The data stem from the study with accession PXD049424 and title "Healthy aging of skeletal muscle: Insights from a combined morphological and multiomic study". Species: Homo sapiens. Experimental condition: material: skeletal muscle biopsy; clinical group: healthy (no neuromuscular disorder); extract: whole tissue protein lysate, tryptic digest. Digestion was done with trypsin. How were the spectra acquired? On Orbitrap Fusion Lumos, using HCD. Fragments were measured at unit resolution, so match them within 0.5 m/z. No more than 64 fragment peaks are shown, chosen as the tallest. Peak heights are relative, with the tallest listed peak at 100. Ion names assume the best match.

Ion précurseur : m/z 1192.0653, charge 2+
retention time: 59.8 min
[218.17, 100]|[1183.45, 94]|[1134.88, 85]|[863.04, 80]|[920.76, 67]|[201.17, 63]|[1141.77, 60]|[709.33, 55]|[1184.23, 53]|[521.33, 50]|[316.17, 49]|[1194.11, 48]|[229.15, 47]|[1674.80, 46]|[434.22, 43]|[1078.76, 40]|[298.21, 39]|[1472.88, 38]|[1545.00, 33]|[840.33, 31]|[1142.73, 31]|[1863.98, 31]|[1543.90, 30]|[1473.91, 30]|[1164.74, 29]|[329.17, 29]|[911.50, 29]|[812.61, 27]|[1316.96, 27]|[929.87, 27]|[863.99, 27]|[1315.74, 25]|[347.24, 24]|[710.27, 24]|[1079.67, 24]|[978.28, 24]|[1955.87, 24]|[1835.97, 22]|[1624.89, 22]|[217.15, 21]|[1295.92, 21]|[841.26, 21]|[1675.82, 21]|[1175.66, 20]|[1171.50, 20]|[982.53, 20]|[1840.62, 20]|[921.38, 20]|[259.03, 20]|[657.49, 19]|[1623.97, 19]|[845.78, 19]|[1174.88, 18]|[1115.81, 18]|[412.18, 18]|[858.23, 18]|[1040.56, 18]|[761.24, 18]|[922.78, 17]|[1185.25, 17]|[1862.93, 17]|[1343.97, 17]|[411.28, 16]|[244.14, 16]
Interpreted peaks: 218.17 is y2 +AK, 347.24 is y3 +E, 434.22 is y4 +S, 521.33 is y5 +S, 709.33 is y7 +GM, 840.33 is y8 +M, 911.50 is y9 +A, 1040.56 is y10 +E, 1623.97 is y15, 812.61 is y15++, 863.04 is y16++ +T, 920.76 is y17++ +D, 978.28 is y18++ +D, 1134.88 is y21++ +LSI, 229.15 is b2 +DL, 316.17 is b3 +S, 1472.88 is b13, 1543.90 is b14 +A, 1674.80 is b15 +M, 1862.93 is b17 +GM, 329.17 is y3-H2O, 298.21 is b3-H2O, 411.28 is b4-H2O, 201.17 is a2, 1315.74 is a12, 1183.45 is precursor-H2O++, 710.27 is y7 isotope, 841.26 is y8 isotope, 1473.91 is b13 isotope, 1545.00 is b14 isotope, 1624.89 is y15 isotope, 1675.82 is b15 isotope
Interpretation: DLSIDDTSQIRVEAMGMSSEAK - confident, 99%
Modifications: none
Chemical formula: C96H163N27O39S2
Share of listed intensity explained: 62%
Cleavages seen: 15 of 21
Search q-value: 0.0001
Observed mass: 2382.116 Da
Residues the ladder does not order: S8-V12, G16-M17, A21-K22